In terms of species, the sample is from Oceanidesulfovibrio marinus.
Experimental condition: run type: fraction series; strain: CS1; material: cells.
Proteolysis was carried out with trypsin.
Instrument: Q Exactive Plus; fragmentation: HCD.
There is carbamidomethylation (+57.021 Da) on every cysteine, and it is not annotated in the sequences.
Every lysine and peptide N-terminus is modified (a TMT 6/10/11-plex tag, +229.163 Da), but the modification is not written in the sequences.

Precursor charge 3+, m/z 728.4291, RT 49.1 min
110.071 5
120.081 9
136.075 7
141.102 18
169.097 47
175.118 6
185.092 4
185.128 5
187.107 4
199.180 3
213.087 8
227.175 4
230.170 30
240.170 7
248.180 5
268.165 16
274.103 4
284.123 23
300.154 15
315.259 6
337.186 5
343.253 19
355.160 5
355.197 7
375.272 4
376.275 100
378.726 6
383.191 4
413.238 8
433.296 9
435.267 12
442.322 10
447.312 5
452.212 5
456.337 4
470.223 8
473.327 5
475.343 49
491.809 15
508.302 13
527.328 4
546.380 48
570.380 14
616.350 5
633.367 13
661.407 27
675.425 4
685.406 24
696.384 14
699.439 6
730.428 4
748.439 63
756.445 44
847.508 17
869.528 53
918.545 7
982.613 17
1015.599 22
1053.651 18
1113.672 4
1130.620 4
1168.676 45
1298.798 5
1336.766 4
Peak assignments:
376.275  y1+
475.343  y2+
546.380  y3+
661.407  y4+
748.439  y5+
847.508  y6+
918.545  y7+
1015.599  y8+
508.302  y8++
1130.620  y9+
343.253  b1+
442.322  b2+
570.380  b3+
685.406  b4+
756.445  b5+
869.528  b6+
982.613  b7+
1053.651  b8+
1168.676  b9+
1336.766  b11+
730.428  y5-H2O+
315.259  a1+
141.102  internal-PA-CO
169.097  internal-PA
185.092  internal-DP-CO
185.128  internal-AL
187.107  internal-VS
199.180  internal-LL-CO
213.087  internal-DP
227.175  internal-LL
268.165  internal-PAV
274.103  internal-SDA
284.123  internal-ADP
300.154  internal-N(deam)AL
355.160  internal-ADPA
355.197  internal-PAVS
383.191  internal-DPAV
413.238  internal-N(deam)ALL
470.223  internal-PAVSD
230.170  intact tag
Possible identities: {"LVQN(deam)ALLADPAVSDAVK": "99%"}
Mods: deamidation on N4 | Elemental formula: C92[13C]8H169N21[15N]2O30 | Matched intensity: 84% | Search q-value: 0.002 | Measured neutral mass: 2182.265 Da | Order not shown by the fragments: none